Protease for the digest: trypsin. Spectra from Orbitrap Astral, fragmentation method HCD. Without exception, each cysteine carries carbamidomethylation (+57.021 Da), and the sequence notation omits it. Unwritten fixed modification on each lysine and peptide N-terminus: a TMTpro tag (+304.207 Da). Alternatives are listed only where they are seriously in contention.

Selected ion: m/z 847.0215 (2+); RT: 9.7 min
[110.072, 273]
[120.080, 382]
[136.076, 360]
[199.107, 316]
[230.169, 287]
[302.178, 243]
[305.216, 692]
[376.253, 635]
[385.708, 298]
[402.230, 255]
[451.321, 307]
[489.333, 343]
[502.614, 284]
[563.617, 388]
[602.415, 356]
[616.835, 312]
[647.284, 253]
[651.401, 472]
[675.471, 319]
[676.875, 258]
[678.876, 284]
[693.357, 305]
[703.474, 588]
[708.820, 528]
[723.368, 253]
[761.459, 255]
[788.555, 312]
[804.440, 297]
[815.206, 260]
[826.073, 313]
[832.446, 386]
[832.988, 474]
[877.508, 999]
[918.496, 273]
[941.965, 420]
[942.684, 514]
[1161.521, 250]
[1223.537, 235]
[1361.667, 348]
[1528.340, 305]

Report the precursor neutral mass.
1692.028 Da, i.e. (m/z − 1.00728) × 2.

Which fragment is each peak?
305.216,intact tag
376.253,b1
451.321,y1
489.333,b2
602.415,b3
651.401,y3
675.471,a4
703.474,b4
877.508,y5

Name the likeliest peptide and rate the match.
ALLTIPEAEK
Assignment confidence: 0.99
Also possible: none close

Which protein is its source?
Cullin-associated NEDD8-dissociated protein 1 (CAND1, Q86VP6), residues 1182 to 1191.

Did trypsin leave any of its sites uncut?
None were missed.